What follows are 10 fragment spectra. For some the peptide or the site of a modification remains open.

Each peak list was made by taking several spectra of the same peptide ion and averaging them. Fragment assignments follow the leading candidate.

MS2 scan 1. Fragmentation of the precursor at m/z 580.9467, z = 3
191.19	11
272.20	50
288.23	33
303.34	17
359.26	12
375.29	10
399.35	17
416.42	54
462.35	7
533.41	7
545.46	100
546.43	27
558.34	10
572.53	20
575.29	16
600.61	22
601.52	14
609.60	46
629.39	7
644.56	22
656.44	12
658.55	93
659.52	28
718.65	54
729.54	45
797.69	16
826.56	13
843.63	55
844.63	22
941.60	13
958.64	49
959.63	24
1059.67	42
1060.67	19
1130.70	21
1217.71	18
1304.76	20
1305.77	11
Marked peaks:
303.34	y2
416.42	y3
545.46	y4
658.55	y5
729.54	y6
843.63	y7
958.64	y8
1059.67	y9
1130.70	y10
1217.71	y11
609.60	y11++
1304.76	y12
718.65	y13++
797.69	y15++
399.35	y3-NH3
826.56	y7-NH3
941.60	y8-NH3
600.61	y11-H2O++
288.23	b3-H2O
533.41	b11-H2O++
575.29	prec-H2O+++
546.43	y4 iso1
659.52	y5 iso1
844.63	y7 iso1
959.63	y8 iso1
1060.67	y9 iso1
1305.77	y12 iso1
Peptide candidates:
- M(+15.99)SAMSSATDNAIELRK, 98%
Modified residues: oxidation on M1; Order not fixed by the main ion series: S2-A3, R15-K16

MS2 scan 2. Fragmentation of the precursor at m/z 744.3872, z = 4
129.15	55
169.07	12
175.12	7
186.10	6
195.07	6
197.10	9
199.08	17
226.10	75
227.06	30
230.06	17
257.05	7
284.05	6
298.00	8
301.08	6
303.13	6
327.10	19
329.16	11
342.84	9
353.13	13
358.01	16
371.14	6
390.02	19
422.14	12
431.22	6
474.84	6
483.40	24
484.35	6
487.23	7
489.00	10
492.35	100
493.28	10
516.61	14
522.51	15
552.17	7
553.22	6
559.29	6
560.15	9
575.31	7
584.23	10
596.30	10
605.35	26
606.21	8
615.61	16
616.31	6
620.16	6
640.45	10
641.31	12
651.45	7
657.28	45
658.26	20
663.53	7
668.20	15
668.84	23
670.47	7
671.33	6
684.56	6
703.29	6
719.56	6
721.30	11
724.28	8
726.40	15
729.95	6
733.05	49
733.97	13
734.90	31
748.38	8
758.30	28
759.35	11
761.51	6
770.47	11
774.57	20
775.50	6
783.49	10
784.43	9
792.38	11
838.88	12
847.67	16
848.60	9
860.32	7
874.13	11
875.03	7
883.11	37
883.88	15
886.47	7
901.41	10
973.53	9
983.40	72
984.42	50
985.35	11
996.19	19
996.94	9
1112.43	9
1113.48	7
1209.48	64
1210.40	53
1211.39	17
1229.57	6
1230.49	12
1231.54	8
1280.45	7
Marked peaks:
175.12	y1
303.13	y2
431.22	y3
560.15	y4
657.28	y5
329.16	y5++
758.30	y6
886.47	y7
983.40	y8
492.35	y8++
1112.43	y9
1209.48	y10
605.35	y10++
1280.45	y11
226.10	b2
422.14	b4
973.53	b9
487.23	b9++
668.84	b13++
733.05	b14++
783.49	b15++
883.11	b17++
726.40	b7-H2O
774.57	b15-H2O++
838.88	b16-H2O++
658.26	y5 iso1
759.35	y6 iso1
984.42	y8 iso1
1113.48	y9 iso1
1210.40	y10 iso1
Peptide candidates:
- PKPVPKPQTPPPAETQ(+0.98)APEPQTPEQQR, 70%
- PKPVPKPQTPPPAETQAPEPQ(+0.98)TPEQQR, 30%

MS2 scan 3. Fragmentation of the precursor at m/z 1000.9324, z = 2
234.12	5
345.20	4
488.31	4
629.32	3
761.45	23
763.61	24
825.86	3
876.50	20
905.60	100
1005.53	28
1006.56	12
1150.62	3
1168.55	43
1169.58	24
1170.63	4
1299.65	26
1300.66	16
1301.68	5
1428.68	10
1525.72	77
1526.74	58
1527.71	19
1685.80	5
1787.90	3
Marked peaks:
761.45	y6
876.50	y7
1005.53	y8
1168.55	y9
1299.65	y10
1428.68	y11
1525.72	y12
763.61	y12++
1685.80	y13
1150.62	y9-H2O
1006.56	y8 iso1
1169.58	y9 iso1
1300.66	y10 iso1
1526.74	y12 iso1
Peptide candidates:
- LTTC(+57.02)PEMYEDQDTLER, 99%
Modified residues: carbamidomethylation on C4; Order not fixed by the main ion series: L1-T3, Q11-R16

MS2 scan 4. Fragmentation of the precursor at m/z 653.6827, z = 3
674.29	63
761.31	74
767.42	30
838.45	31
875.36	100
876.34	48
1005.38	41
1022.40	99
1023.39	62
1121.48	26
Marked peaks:
674.29	y5
761.31	y6
875.36	y7
1022.40	y8
1121.48	y9
767.42	b7
838.45	b8
876.34	y7 iso1
1023.39	y8 iso1
Peptide candidates:
- QLELAVLAVFNSWESPR, 90%
Modified residues: none; Order not fixed by the main ion series: Q1-L7, W13-R17

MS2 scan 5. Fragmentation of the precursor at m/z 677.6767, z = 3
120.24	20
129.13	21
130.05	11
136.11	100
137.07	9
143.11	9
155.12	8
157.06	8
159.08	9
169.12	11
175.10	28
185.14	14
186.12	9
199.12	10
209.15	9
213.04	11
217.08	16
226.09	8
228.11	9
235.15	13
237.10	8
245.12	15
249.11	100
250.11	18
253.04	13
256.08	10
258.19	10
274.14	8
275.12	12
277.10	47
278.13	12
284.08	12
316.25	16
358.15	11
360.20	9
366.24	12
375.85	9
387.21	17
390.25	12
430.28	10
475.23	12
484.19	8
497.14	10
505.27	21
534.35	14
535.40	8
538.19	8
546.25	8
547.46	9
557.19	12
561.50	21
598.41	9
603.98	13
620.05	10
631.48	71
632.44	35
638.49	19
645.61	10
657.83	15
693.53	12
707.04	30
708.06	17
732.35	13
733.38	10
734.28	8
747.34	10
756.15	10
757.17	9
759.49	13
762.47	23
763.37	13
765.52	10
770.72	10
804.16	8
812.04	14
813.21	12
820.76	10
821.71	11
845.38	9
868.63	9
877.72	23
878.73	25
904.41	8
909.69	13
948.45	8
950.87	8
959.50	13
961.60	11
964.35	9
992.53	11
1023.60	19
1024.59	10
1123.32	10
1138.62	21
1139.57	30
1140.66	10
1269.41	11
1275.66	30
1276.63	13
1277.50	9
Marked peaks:
175.10	y1
274.14	y2
387.21	y3
534.35	y4
631.48	y5
762.47	y6
1139.57	y9
707.04	y11++
959.50	y15++
277.10	b2
390.25	b3
157.06	y1-H2O
249.11	a2
136.11	imm Y
632.44	y5 iso1
763.37	y6 iso1
1140.66	y9 iso1
Peptide candidates:
- LYILDHHDN(+0.98)FMPFLVR, 99%
Modified residues: deamidation on N9; Order not fixed by the main ion series: L4-D5, D8-F10

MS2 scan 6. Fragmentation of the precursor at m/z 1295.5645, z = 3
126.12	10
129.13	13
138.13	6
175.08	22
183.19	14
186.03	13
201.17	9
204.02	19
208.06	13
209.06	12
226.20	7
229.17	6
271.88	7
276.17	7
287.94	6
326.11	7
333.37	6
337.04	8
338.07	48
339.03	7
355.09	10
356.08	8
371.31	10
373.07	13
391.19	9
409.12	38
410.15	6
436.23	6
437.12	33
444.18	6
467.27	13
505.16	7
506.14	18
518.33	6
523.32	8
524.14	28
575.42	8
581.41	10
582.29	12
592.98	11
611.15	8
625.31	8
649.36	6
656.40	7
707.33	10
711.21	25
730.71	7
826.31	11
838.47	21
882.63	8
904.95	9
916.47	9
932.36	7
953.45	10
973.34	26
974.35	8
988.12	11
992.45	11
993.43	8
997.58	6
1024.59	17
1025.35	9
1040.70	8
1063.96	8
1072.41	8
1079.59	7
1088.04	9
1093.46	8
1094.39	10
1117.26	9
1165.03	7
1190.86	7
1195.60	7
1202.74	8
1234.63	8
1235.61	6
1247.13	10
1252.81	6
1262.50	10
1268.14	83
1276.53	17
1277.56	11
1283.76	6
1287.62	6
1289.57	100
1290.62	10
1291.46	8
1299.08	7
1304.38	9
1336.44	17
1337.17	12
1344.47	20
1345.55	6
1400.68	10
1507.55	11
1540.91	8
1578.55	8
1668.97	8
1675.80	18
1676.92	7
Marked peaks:
175.08	y1
467.27	y3
582.29	y4
711.21	y5
826.31	y6
973.34	y7
1072.41	y8
1287.62	y10
1344.47	y11
1507.55	y12
1578.55	y13
1675.80	y14
1117.26	y19++
1190.86	y20++
1234.63	y21++
1336.44	y23++
226.20	b2
355.09	b3
371.31	b7++
208.06	b2-H2O
337.04	b3-H2O
338.07	b3-NH3
436.23	b4-H2O
437.12	b4-NH3
523.32	b5-H2O
524.14	b5-NH3
611.15	b6-NH3
953.45	b9-H2O
1195.60	b11-H2O
1400.68	b13-NH3
838.47	y14++ or b8-H2O
1289.57	prec-H2O+++
974.35	y7 iso1
1345.55	y11 iso1
1676.92	y14 iso1
Peptide candidates:
- QPEVSSIDDLEGFSM(+15.99)GKPQ(+0.98)M(+15.99)PAYGNTVFDEDYER, 99%
Modified residues: oxidation on M15, deamidation on Q19 and oxidation on M20; Order not fixed by the main ion series: Q1-P2, V4-I7, D8-E11, G12-F13, G16-M20, N25-T26, Y32-E33

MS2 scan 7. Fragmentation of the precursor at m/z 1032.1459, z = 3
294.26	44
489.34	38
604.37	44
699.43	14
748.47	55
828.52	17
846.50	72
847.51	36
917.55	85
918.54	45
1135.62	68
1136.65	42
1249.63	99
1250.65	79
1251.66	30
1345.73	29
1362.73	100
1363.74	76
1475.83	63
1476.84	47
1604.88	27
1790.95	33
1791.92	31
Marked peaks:
294.26	y2
917.55	y8
1135.62	y10
1249.63	y11
1362.73	y12
1475.83	y13
1604.88	y14
1790.95	y16
489.34	b4
604.37	b5
1345.73	y12-NH3
699.43	b6-H2O
828.52	y7-H2O or b7-H2O
846.50	y7 or b7
918.54	y8 iso1
1136.65	y10 iso1
1250.65	y11 iso1
1363.74	y12 iso1
1476.84	y13 iso1
1791.92	y16 iso1
Peptide candidates:
- M(+15.99)DIIDLEDETIDAEILNSMAVSNDHFK, 90%
Modified residues: oxidation on M1; Order not fixed by the main ion series: M1-I4, L6-I11, D12-A13, S18-M19, A20-H25, F26-K27

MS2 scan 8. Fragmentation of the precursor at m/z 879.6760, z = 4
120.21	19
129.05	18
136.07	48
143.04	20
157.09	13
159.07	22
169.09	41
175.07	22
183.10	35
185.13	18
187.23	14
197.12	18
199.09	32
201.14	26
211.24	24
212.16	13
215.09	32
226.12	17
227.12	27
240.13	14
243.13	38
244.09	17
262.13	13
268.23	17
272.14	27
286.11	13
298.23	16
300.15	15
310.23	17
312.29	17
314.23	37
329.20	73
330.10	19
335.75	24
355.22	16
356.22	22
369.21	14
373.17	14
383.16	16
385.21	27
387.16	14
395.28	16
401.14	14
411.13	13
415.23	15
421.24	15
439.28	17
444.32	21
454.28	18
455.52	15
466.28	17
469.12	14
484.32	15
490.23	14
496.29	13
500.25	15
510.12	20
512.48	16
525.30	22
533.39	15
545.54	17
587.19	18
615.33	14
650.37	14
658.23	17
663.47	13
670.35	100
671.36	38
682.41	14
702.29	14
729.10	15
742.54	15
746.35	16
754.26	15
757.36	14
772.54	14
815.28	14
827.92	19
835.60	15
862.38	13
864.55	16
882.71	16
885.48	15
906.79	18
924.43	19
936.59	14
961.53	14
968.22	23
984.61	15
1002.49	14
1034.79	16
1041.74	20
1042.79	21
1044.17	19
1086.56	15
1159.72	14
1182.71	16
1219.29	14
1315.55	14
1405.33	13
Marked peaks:
175.07	y1
272.14	y2
329.20	y3
444.32	y4
670.35	y6
1182.71	y11
1315.55	y24++
243.13	b2
314.23	b3
385.21	b4
157.09	y1-H2O
215.09	a2
120.21	imm F
136.07	imm Y
671.36	y6 iso1
Peptide candidates:
- LEAAFSAPVLEAYAMTEASHLMTSNPLPEDGPR, 90%
Modified residues: none; Order not fixed by the main ion series: L1-E2, F5-V9, L10-M22, T23-L27, P28-E29

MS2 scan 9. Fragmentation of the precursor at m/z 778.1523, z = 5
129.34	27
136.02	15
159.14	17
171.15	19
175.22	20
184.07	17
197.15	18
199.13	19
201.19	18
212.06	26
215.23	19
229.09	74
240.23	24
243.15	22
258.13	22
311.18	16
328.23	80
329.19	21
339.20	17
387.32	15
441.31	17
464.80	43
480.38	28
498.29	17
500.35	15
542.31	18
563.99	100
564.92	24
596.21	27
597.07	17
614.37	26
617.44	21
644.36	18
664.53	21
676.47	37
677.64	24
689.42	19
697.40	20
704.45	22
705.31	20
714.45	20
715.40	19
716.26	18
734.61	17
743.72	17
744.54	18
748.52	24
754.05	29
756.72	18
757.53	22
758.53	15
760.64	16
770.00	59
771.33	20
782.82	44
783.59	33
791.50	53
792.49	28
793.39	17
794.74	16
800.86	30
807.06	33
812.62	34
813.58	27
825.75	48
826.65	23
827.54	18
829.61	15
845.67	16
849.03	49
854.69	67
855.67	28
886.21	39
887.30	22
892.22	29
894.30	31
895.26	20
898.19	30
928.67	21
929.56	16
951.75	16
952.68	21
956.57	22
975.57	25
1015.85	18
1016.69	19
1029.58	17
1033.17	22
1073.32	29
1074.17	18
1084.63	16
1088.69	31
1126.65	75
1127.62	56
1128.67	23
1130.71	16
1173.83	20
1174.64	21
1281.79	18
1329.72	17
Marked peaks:
175.22	y1
480.38	y4
617.44	y5
704.45	y6
791.50	y7
464.80	y8++
1029.58	y9
1126.65	y10
563.99	y10++
812.62	y14++
951.75	y16++
1073.32	y18++
1173.83	y20++
782.82	y20+++
825.75	y22+++
854.69	y23+++
229.09	b2
328.23	b3
441.31	b4
498.29	b5
714.45	b7
956.57	b9
1084.63	b10
311.18	b3-NH3
697.40	b7-NH3
201.19	a2
136.02	imm Y
792.49	y7 iso1
1127.62	y10 iso1
Peptide candidates:
- NNVLGSEIEQLESGASNNEDYHC(+57.02)SIPTHSSHFASR, 99%
Modified residues: carbamidomethylation on C23; Order not fixed by the main ion series: S6-E7, I8-E9, L11-E12, G14-A15, S16-N17, N18-E19, D20-Y21, H22-I25, F32-S34

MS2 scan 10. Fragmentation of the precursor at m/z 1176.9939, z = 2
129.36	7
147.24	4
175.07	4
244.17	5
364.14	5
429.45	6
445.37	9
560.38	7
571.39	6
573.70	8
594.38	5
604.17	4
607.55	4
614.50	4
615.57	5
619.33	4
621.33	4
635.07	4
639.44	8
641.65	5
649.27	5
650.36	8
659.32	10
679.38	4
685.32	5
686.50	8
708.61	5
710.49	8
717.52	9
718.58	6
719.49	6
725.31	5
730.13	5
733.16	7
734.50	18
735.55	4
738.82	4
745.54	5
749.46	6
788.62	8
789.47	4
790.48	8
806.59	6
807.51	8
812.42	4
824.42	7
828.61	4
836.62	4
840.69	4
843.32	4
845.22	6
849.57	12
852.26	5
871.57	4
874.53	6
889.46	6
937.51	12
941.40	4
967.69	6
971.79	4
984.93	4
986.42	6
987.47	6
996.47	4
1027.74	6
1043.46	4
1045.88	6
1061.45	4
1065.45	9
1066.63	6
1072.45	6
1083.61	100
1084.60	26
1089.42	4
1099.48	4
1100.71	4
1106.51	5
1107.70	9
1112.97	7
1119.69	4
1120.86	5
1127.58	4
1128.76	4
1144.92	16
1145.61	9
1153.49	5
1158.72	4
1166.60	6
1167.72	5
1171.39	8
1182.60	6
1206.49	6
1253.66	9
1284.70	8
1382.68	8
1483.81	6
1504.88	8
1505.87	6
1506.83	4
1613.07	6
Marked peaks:
147.24	y1
445.37	y4
560.38	y5
734.50	y7
849.57	y8
986.42	y9
1083.61	y10
1182.60	y11
1253.66	y12
1382.68	y13
1483.81	y14
364.14	b3
594.38	b5
1171.39	b10
1504.88	b13
717.52	y7-NH3
1065.45	y10-H2O
852.26	b7-H2O
1153.49	b10-H2O
1072.45	a9
735.55	y7 iso1
1084.60	y10 iso1
1505.87	b13 iso1
Peptide candidates:
- M(+15.99)DTETM(+15.99)ETEAVPHDSSDANIK, 99%
Modified residues: oxidation on M1 and oxidation on M6; Order not fixed by the main ion series: M1-T3, E4-T5, M6-E7, A18-I20

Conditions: Sampled organism(s): Zea mays. Note that fragmentation was by HCD. Fragment masses are of low resolution, good to about 0.5 m/z.